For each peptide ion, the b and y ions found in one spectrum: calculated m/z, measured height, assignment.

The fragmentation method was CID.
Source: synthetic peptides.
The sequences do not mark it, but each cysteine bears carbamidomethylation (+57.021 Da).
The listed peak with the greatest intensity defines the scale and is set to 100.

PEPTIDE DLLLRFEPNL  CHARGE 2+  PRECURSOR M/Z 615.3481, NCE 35
229.118[4] = b2+,246.145[3] = y2+,306.197[1] = b5++,342.202[4] = b3+,343.198[56] = y3+,388.208[1] = y6++
444.253[1] = b7++,455.286[4] = b4+,472.240[3] = y4+,492.779[5] = b8++,501.293[8] = y8++,549.801[16] = b9++
557.835[2] = y9++,611.388[1] = b5+,619.309[1] = y5+,758.456[8] = b6+,775.410[9] = y6+,887.499[100] = b7+
888.494[50] = y7+,984.551[4] = b8+,1001.578[4] = y8+,1098.594[2] = b9+,1114.662[1] = y9+

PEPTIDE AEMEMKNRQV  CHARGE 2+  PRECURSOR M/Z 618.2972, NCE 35
201.087[7] = b2+,246.145[1] = y2+,322.696[1] = y5++,332.127[6] = b3+,388.216[9] = y6++,402.246[9] = y3+
452.737[5] = y7++,461.170[13] = b4+,495.728[11] = b8++,516.289[48] = y4+,518.257[100] = y8++,559.758[39] = b9++
582.779[9] = y9++,592.211[8] = b5+,644.384[31] = y5+,720.305[2] = b6+,775.424[36] = y6+,834.348[3] = b7+
904.467[14] = y7+,990.450[8] = b8+,1035.507[8] = y8+,1164.550[1] = y9+

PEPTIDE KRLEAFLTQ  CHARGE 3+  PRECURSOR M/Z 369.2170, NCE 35
143.105[1] = b2++,147.076[25] = y1+,248.124[6] = y2+,264.169[1] = b4++,285.203[1] = b2+,299.687[1] = b5++
373.221[1] = b6++,398.287[1] = b3+,429.763[41] = b7++,480.287[100] = b8++,489.274[3] = y8++,508.277[1] = y4+
527.330[1] = b4+,579.314[1] = y5+,598.367[1] = b5+,708.356[1] = y6+,745.436[1] = b6+,858.520[1] = b7+

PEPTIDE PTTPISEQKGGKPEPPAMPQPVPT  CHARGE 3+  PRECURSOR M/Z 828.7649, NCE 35
300.155[1] = b3+,316.187[1] = y3+,397.208[1] = b4+,413.239[1] = y4+,491.764[1] = b9++,510.292[1] = b5+
520.275[1] = b10++,541.298[1] = y5+,548.785[1] = b11++,597.324[1] = b6+,612.833[1] = b12++,638.351[1] = y6+
661.359[1] = b13++,694.866[1] = y13++,726.367[3] = b7+,751.887[1] = y15++,769.391[4] = y7+,774.407[1] = b15++
815.935[1] = y16++,840.428[1] = y8+,854.425[1] = b8+,858.452[1] = b17++,879.964[1] = y17++,923.972[10] = b18++
937.481[1] = y9+,944.485[1] = y18++,972.498[1] = b19++,982.520[1] = b9+,988.001[1] = y19++,1034.534[1] = y10+
1036.528[19] = b20++,1039.542[1] = b10+,1044.543[1] = y20++,1085.054[1] = b21++,1093.070[4] = y21++,1096.563[1] = b11+
1134.588[100] = b22++,1143.594[2] = y22++,1163.577[1] = y11+,1183.115[1] = b23++,1194.117[1] = y23++,1224.658[1] = b12+
1260.629[1] = y12+,1321.711[1] = b13+,1450.754[1] = b14+,1547.806[1] = b15+,1715.896[1] = b17+,1758.921[1] = y17+
1846.937[1] = b18+

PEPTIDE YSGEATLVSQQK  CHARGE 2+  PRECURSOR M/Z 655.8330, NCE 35
251.103[7] = b2+,275.171[4] = y2+,308.124[1] = b3+,402.235[1] = y7++,403.230[8] = y3+,437.167[12] = b4+
490.262[100] = y4+,502.275[1] = y9++,508.204[10] = b5+,530.785[8] = y10++,574.301[4] = y11++,589.330[51] = y5+
609.251[7] = b6+,702.414[27] = y6+,722.336[15] = b7+,803.462[71] = y7+,821.404[36] = b8+,874.499[34] = y8+
908.436[6] = b9+,1003.542[4] = y9+,1036.495[4] = b10+,1060.563[21] = y10+,1147.595[5] = y11+,1164.553[5] = b11+

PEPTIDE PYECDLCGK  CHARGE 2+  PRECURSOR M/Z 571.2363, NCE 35
204.134[4] = y2+,239.128[32] = y4++,261.123[27] = b2+,364.165[13] = y3+,376.657[1] = y6++,390.166[17] = b3+
441.178[2] = y7++,477.249[29] = y4+,550.197[26] = b4+,592.276[17] = y5+,665.224[31] = b5+,752.307[52] = y6+
778.308[5] = b6+,881.349[100] = y7+,938.338[6] = b7+,995.360[10] = b8+,1044.412[37] = y8+

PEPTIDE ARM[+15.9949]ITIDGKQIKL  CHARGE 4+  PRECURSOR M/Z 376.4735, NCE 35
132.102[1] = y1+,187.144[1] = y3++,188.094[1] = b3++,228.146[2] = b2+,229.490[2] = y6+++,244.636[2] = b4++
251.173[2] = y4++,260.197[1] = y2+,267.832[1] = y7+++,295.160[36] = b5++,305.527[6] = y8+++,315.221[1] = y5++
334.852[1] = b9+++,339.210[4] = y9+++,343.732[28] = y6++,351.702[3] = b6++,375.181[1] = b3+,376.904[1] = y10+++
401.245[30] = y7++,409.215[6] = b7++,415.232[1] = b11+++,425.916[1] = y11+++,457.787[100] = y8++,457.931[100] = b12+++
477.950[2] = y12+++,488.265[4] = b4+,501.340[1] = y4+,501.774[1] = b9++,508.311[36] = y9++,564.853[1] = y10++
565.803[1] = b10++,589.313[3] = b5+,622.345[1] = b11++,629.434[1] = y5+,638.371[1] = y11++,686.392[1] = b12++
686.456[1] = y6+,702.397[1] = b6+,716.421[1] = y12++,801.483[1] = y7+,817.424[1] = b7+,874.445[1] = b8+

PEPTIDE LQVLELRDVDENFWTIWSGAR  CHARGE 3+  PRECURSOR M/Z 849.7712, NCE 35
242.150[1] = b2+,246.156[2] = y2+,303.178[17] = y3+,341.218[7] = b3+,345.190[2] = y6++,390.210[31] = y4+
395.714[2] = y7++,454.302[4] = b4+,484.282[25] = b8++,488.754[10] = y8++,533.816[1] = b9++,562.288[11] = y9++
576.289[90] = y5+,583.345[5] = b5+,591.330[14] = b10++,619.309[7] = y10++,655.851[5] = b11++,683.831[2] = y11++
689.373[47] = y6+,696.429[13] = b6+,712.873[29] = b12++,741.344[9] = y12++,786.407[100] = b13++,790.421[94] = y7+
852.530[1] = b7+,879.446[46] = b14++,929.970[45] = b15++,967.557[4] = b8+,976.500[96] = y8+,982.984[14] = y16++
986.512[29] = b16++,1047.506[21] = y17++,1066.625[18] = b9+,1079.552[42] = b17++,1104.048[33] = y18++,1123.068[76] = b18++
1123.568[76] = y9+,1151.579[11] = b19++,1153.582[72] = y19++,1181.652[14] = b10+,1187.097[18] = b20++,1217.611[4] = y20++
1237.611[10] = y10+,1310.695[7] = b11+,1366.654[4] = y11+,1424.738[6] = b12+,1481.681[3] = y12+,1571.806[14] = b13+
1695.776[1] = y14+,1757.886[1] = b14+,1858.933[1] = b15+

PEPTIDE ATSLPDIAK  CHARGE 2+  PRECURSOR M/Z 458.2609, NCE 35
147.113[1] = y1+,173.092[24] = b2+,218.150[1] = y2+,260.124[1] = b3+,272.160[1] = y5++,331.234[1] = y3+
372.219[5] = y7++,373.208[15] = b4+,422.742[5] = y8++,446.261[1] = y4+,470.261[1] = b5+,543.314[49] = y5+
585.288[1] = b6+,656.398[10] = y6+,698.372[1] = b7+,743.430[100] = y7+,769.409[2] = b8+,844.477[1] = y8+